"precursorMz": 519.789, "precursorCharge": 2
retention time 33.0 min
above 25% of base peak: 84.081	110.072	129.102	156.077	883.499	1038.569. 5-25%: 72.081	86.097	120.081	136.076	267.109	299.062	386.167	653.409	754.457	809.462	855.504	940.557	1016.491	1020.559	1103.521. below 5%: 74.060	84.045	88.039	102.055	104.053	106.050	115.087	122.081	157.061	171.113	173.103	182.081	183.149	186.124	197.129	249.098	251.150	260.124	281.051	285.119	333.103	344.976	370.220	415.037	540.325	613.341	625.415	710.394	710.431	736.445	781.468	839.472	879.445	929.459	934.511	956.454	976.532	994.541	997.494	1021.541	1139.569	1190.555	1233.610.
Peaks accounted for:
1038.569 parent
156.077 y1
110.072 H immonium
883.499 b8
72.081 V immonium
86.097 L/I immonium
653.409 b6
267.109 y2-H2O
855.504 a8
754.457 b7
386.167 y3
102.055 E immonium
285.119 y2
186.124 a2
84.045 E-H2O immonium
540.325 b5
736.445 b7-H2O
625.415 a6
74.060 T immonium
171.113 int. VA
370.220 b3
Ranked matches:
- NVRVAITEH (prob. 99%)
Share of listed intensity explained: 64%; Bond coverage: 5 of 8; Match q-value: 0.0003; Observed mass: 1037.563 Da

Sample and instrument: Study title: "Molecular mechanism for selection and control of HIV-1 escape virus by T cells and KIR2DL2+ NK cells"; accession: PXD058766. The study's record names Homo sapiens and Human immunodeficiency virus 1. Protease digestion: not performed. MS/MS acquired on Q Exactive HF.